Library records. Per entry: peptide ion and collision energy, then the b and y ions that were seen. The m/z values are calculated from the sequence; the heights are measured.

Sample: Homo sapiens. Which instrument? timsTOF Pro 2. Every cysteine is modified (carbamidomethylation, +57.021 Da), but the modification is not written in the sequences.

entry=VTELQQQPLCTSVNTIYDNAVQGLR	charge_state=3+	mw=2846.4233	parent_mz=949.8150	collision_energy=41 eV
mz  I (%)  annotation
288.203  7  y2
330.166  8  b3
345.224  34  y3
443.250  49  b4
473.283  51  y4
518.265  58  y9²⁺
571.309  45  b5
572.352  41  y5
574.807  62  y10²⁺
625.330  21  y11²⁺
643.389  40  y6
682.352  28  y12²⁺
699.367  99  b6
757.432  9  y7
825.926  10  y15²⁺
827.426  62  b7
872.458  27  y8
905.941  31  y16²⁺
924.479  32  b8
1011.010  27  y18²⁺
1035.522  100  y9
1037.563  36  b9
1075.039  17  y19²⁺
1148.606  41  y10
1197.593  32  b10
1249.654  43  y11
1363.696  8  y12
1374.685  11  y24²⁺
1484.741  39  b13
1598.784  7  b14
$$$$

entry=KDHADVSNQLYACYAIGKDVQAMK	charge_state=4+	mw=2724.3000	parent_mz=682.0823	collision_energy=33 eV
mz  I (%)  annotation
278.153  28  y2
349.190  25  y3
377.180  55  b7²⁺
434.201  100  b8²⁺
438.734  22  y8²⁺
452.225  8  b4
477.249  31  y4
495.276  30  y9²⁺
498.231  48  b9²⁺
530.795  47  y10²⁺
554.773  46  b10²⁺
567.252  41  b5
576.317  34  y5
636.304  55  b11²⁺
666.321  33  b6
691.344  17  y6
692.342  86  y12²⁺
727.860  70  y13²⁺
753.353  41  b7
809.392  22  y14²⁺
819.439  9  y7
865.934  41  y15²⁺
867.396  20  b8
876.461  18  y8
929.963  8  y16²⁺
989.545  46  y9
995.454  46  b9
1030.501  33  y18²⁺
1060.582  10  y10
1108.538  26  b10
1223.645  22  y11
1271.601  43  b11
1383.676  23  y12
1454.713  26  y13
$$$$

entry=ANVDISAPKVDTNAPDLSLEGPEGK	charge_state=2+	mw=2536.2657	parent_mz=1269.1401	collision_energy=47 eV
mz  I (%)  annotation
487.251  53  y5
513.267  100  b5
600.299  22  b6
729.378  29  y7
816.410  84  y8
929.494  22  y9
$$$$

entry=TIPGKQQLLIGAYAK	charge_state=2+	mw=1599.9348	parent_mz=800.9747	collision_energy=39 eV
mz  I (%)  annotation
312.192  33  b3
381.213  89  y3
452.250  65  y4
509.272  55  y5
622.356  100  y6
625.367  33  b6
735.440  44  y7
848.524  28  y8
976.583  13  y9
979.594  13  b9
1092.678  26  b10
1104.641  65  y10
1149.699  48  b11
1289.758  33  y12
1386.810  59  y13
$$$$

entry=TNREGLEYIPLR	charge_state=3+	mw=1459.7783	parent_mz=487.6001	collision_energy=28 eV
mz  I (%)  annotation
288.203  5  y2
372.199  4  b3
385.256  100  y3
498.340  49  y4
558.263  27  b5
623.351  19  y10²⁺
661.403  30  y5
671.347  21  b6
680.373  16  y11²⁺
790.446  20  y6
800.390  9  b7
963.453  18  b8
$$$$

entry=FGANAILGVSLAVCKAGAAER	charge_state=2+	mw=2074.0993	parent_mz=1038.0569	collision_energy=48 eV
mz  I (%)  annotation
574.294  22  y6
574.298  100  b6
687.382  52  b7
702.389  96  y7
1043.588  52  b11
1145.609  24  y11
1232.642  61  y12
1388.731  24  y14
1501.816  22  y15
1501.820  43  b15
$$$$

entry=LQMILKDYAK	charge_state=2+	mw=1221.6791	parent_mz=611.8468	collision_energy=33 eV
mz  I (%)  annotation
373.190  46  b3
496.240  83  y4
624.335  81  y5
737.419  23  y6
850.503  94  y7
981.544  100  y8
1109.602  83  y9
$$$$

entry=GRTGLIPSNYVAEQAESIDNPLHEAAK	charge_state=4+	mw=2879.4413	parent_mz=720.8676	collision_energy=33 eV
mz  I (%)  annotation
418.230  12  y4
440.238  35  y8²⁺
448.751  100  b9²⁺
485.283  16  b5
530.283  64  b10²⁺
555.289  79  y5
579.817  66  b11²⁺
598.367  27  b6
697.849  46  y13²⁺
765.425  56  y7
782.452  92  b8
843.926  99  b16²⁺
861.918  71  y16²⁺
879.468  15  y8
896.495  12  b9
911.453  86  y17²⁺
992.984  46  y18²⁺
994.495  36  y9
1050.006  61  y19²⁺
1194.611  26  y11
1323.654  12  y12
$$$$

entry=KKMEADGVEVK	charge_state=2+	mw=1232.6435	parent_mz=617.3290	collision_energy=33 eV
mz  I (%)  annotation
531.314  73  y5
646.341  25  y6
703.344  100  b6
717.378  25  y7
846.420  23  y8
977.461  75  y9
1087.545  73  b10
1105.556  23  y10
$$$$

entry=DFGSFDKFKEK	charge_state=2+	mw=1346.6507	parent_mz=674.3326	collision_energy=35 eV
mz  I (%)  annotation
263.103  32  b2
276.155  58  y2
320.124  56  b3
404.250  28  y3
407.156  74  b4
551.319  46  y4
554.225  53  b5
669.251  47  b6
679.414  100  y5
794.441  22  y6
941.509  49  y7
944.415  68  b8
1028.541  11  y8
1072.510  42  b9
1085.563  51  y9
1201.552  52  b10
$$$$

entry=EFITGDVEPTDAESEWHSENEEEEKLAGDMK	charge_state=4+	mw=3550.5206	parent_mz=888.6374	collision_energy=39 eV
mz  I (%)  annotation
277.118  58  b2
278.153  60  y2
390.202  12  b3
446.234  100  y8²⁺
450.202  93  y4
491.250  12  b4
521.239  12  y5
634.323  48  y6
663.298  83  b6
804.857  25  y14²⁺
891.409  65  b8
966.426  88  y16²⁺
1020.503  12  y9
1074.463  48  y18²⁺
1089.510  12  b10
1138.984  72  y19²⁺
1149.546  48  y10
1174.503  27  y20²⁺
1331.041  24  b23²⁺
1331.067  48  y23²⁺
1445.122  12  y25²⁺
1608.706  29  y14
$$$$

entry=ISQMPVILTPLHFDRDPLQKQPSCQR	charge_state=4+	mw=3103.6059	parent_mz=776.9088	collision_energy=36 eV
mz  I (%)  annotation
303.178  44  y2
329.182  100  b3
452.227  80  y7²⁺
460.222  26  b4
557.275  31  b5
621.325  88  y10²⁺
647.293  62  y5
656.344  14  b6
756.889  12  y12²⁺
769.428  27  b7
775.352  53  y6
814.402  53  y13²⁺
956.466  55  y15²⁺
1061.534  84  y17²⁺
1112.058  34  y18²⁺
1168.600  12  y19²⁺
1225.142  48  y20²⁺
1241.642  24  y10
1274.676  50  y21²⁺
1278.194  29  b22²⁺
1323.203  28  y22²⁺
$$$$

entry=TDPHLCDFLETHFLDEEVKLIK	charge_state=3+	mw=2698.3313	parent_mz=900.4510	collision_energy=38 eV
mz  I (%)  annotation
260.197  62  y2
373.281  31  y3
451.194  79  b4
501.376  45  y4
564.278  75  b5
685.888  68  y11²⁺
733.822  51  b12²⁺
736.411  52  y12²⁺
807.356  96  b13²⁺
858.529  97  y7
863.898  66  b14²⁺
973.556  35  y8
985.933  93  b16²⁺
988.522  39  y16²⁺
1068.538  93  y17²⁺
1086.641  100  y9
1099.488  72  b9
1125.080  45  y18²⁺
1193.609  15  y19²⁺
1228.530  31  b10
1233.709  15  y10
1242.136  18  y20²⁺
1277.120  30  b21²⁺
1370.768  34  y11
$$$$

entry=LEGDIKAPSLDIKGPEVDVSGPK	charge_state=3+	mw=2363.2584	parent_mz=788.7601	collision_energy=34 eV
mz  I (%)  annotation
301.187  13  y3
415.182  76  b4
456.245  13  b9²⁺
487.287  15  y5
492.753  75  y10²⁺
528.266  29  b5
556.801  73  y11²⁺
570.301  55  b11²⁺
602.314  32  y6
613.343  25  y12²⁺
626.843  57  b12²⁺
690.890  58  b13²⁺
701.383  31  y7
719.401  69  b14²⁺
727.398  13  b7
819.441  68  y16²⁺
854.959  29  y17²⁺
919.007  100  y18²⁺
927.478  51  y9
939.496  61  b18²⁺
975.549  31  y19²⁺
984.500  45  y10
1024.567  12  b10
1033.062  13  y20²⁺
1112.595  26  y11
1139.594  38  b11
1252.678  26  b12
$$$$